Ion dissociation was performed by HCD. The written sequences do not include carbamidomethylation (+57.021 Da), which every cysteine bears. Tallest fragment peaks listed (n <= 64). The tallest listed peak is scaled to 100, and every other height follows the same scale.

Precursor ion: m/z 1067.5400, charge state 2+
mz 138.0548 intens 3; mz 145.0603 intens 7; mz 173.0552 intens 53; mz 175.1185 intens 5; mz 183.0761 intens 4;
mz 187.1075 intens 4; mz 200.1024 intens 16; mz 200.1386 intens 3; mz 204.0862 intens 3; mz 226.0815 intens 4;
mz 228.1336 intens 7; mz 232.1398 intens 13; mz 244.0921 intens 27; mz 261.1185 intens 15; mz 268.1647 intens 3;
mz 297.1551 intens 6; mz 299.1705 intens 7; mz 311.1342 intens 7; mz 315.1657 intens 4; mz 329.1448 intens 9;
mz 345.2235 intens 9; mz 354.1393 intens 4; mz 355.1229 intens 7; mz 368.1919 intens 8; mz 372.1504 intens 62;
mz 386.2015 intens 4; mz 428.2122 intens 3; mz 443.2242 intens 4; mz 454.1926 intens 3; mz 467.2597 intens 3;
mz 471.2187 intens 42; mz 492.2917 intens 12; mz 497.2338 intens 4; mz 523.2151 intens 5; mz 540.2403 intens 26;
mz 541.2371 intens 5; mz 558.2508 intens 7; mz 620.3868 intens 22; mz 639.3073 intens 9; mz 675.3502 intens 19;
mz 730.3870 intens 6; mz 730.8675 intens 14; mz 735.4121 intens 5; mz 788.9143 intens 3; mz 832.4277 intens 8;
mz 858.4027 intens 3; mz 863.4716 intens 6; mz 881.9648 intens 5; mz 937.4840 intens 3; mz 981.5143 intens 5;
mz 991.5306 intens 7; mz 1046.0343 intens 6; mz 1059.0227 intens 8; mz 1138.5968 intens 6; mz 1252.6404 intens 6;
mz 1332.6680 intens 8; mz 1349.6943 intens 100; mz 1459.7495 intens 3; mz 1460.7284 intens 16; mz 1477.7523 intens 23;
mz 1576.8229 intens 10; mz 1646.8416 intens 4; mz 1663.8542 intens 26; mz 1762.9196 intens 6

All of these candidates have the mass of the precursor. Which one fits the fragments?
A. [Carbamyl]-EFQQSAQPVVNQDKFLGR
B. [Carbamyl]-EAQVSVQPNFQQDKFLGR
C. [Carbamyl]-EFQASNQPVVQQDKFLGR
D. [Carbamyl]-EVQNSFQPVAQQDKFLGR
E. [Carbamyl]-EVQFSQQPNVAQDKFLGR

Answer: B
The b and y ions that match come to 9 for A, 25 for B, 10 for C, 10 for D and 9 for E.

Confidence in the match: 99%
Fragment ions: 175.12: y(1), 232.14: y(2), 345.22: y(3), 492.29: y(4), 620.39: y(5), 735.41: y(6), 863.47: y(7), 991.53: y(8), 1138.60: y(9), 1252.64: y(10), 1349.69: y(11), 675.35: y(11) 2+, 1477.75: y(12), 1576.82: y(13), 788.91: y(13) 2+, 1663.85: y(14), 832.43: y(14) 2+, 1762.92: y(15), 881.96: y(15) 2+, 981.51: y(17) 2+, 173.06: b(1), 244.09: b(2), 372.15: b(3), 471.22: b(4), 558.25: b(5), 1332.67: y(11)-NH3, 1459.75: y(12)-H2O, 1460.73: y(12)-NH3, 730.87: y(12)-NH3 2+, 937.48: y(16)-NH3 2+, 226.08: b(2)-H2O, 354.14: b(3)-H2O, 355.12: b(3)-NH3, 454.19: b(4)-NH3, 540.24: b(5)-H2O, 639.31: b(6)-H2O, 145.06: a(1), 443.22: a(4), 1059.02: precursor-NH3 2+, 187.11: internal VS, 200.10: internal AQ, 200.14: internal QV-CO, 228.13: internal QV, 297.16: internal QVS-H2O, 299.17: internal AQV, 315.17: internal QVS, 386.20: internal AQVS